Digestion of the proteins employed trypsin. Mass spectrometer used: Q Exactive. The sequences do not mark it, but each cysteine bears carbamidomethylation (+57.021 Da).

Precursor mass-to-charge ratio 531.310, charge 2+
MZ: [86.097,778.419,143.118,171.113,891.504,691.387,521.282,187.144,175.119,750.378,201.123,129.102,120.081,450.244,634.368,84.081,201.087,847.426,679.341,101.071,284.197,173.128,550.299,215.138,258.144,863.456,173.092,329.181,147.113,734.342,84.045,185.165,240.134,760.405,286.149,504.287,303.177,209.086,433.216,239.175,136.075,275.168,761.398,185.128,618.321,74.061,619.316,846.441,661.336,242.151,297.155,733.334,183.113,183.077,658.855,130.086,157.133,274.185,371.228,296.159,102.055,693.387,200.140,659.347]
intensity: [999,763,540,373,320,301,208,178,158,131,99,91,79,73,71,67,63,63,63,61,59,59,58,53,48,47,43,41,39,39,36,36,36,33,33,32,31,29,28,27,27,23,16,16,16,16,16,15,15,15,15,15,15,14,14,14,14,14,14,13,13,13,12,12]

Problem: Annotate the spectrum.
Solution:
y1: 175.119
y2: 303.177
y3: 450.244
y4: 521.282
y5: 634.368
y6: 691.387
y7: 778.419
y8: 891.504
b2: 171.113
b3: 284.197
b4: 371.228
y2-NH3: 286.149
y3-NH3: 433.216
y7-H2O: 760.405
y7-NH3: 761.398
a2: 143.118
int IA-CO: 157.133
int IS-CO: 173.128
int IS-H2O: 183.113
int IA: 185.128
int IS: 201.123
int ISG-H2O: 240.134
int GIA: 242.151
int ISG: 258.144
int SGIA: 329.181
imm(Q-NH3): 84.045
imm(L/I): 86.097
imm(Q): 101.071
imm(F): 120.081

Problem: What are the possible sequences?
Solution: AVISGIAFQR (0.99)
Likely also present: EAIAEFEVR, 2+, precursor 532.28. Ions: b2 201.087, y2 274.185, y4 550.299, y5 679.341, y6 750.378, y7 863.456